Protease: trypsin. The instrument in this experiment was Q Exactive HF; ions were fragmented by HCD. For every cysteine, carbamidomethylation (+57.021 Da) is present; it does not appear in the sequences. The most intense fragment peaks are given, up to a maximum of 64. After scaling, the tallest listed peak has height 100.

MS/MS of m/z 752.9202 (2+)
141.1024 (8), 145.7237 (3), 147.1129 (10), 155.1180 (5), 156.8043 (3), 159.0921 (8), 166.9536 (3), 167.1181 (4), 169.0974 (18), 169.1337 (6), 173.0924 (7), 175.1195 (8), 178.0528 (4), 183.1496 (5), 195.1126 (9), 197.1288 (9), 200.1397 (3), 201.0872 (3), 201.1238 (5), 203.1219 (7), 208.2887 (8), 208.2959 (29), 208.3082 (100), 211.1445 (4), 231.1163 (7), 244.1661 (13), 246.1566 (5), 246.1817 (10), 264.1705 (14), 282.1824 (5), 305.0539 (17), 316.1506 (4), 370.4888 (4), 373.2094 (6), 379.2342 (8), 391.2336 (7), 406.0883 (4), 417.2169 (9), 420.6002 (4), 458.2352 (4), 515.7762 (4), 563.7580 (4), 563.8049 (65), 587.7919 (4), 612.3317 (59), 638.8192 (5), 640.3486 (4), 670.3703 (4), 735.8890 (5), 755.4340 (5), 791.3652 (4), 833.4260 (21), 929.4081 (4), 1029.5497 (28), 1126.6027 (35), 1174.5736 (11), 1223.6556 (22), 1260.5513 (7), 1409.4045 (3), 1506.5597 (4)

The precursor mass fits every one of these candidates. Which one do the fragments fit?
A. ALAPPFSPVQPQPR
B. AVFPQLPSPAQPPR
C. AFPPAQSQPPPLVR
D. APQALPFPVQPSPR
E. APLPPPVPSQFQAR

Chosen: E (APLPPPVPSQFQAR).

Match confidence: 99%
Annotation: 175.1195 [y1]; 246.1566 [y2]; 833.4260 [y7]; 417.2169 [y7²⁺]; 1029.5497 [y9]; 1126.6027 [y10]; 563.8049 [y10²⁺]; 1223.6556 [y11]; 612.3317 [y11²⁺]; 169.0974 [b2]; 282.1824 [b3]; 379.2342 [b4]; 458.2352 [y8-NH3²⁺]; 264.1705 [b3-H2O]; 141.1024 [a2]; 167.1181 [int PP-CO]; 169.1337 [int PV-CO]; 183.1496 [int PL-CO]; 195.1126 [int PP]; 197.1288 [int PV]; 211.1445 [int PL]; 391.2336 [int PPPV]